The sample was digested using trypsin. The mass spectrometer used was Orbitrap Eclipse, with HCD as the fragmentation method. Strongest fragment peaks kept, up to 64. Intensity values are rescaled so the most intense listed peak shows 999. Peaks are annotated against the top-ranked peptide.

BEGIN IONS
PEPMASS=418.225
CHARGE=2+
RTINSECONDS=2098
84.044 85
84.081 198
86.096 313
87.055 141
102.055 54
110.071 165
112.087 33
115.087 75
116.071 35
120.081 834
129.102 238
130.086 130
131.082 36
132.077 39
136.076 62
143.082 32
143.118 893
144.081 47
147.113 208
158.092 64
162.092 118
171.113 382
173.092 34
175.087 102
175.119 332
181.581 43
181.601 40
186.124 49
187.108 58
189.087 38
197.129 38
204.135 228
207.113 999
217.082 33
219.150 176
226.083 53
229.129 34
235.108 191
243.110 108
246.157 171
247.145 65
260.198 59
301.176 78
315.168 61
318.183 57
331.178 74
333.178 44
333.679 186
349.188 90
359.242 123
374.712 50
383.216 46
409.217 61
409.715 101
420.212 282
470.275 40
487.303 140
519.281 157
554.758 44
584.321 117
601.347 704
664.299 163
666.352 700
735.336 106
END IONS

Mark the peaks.
175.119 (y1 +R) | 246.157 (y2 +A) | 359.242 (y3 +I) | 487.303 (y4 +Q) | 601.347 (y5 +N) | 301.176 (y5^2) | 374.712 (y6^2 +F) | 235.108 (b2 +SF) | 158.092 (y1-17) | 229.129 (y2-17) | 470.275 (y4-17) | 584.321 (y5-17) | 207.113 (a2) | 409.217 (parent-18^2) | 409.715 (parent-17^2) | 243.110 (NQ internal) | 84.044 (Imm-Q-17) | 86.096 (Imm-L/I) | 87.055 (Imm-N) | 112.087 (Imm-R-17) | 120.081 (Imm-F)

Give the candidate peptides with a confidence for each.
SFNQIAR, 0.99

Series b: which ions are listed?
b2.

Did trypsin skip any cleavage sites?
Count: 0.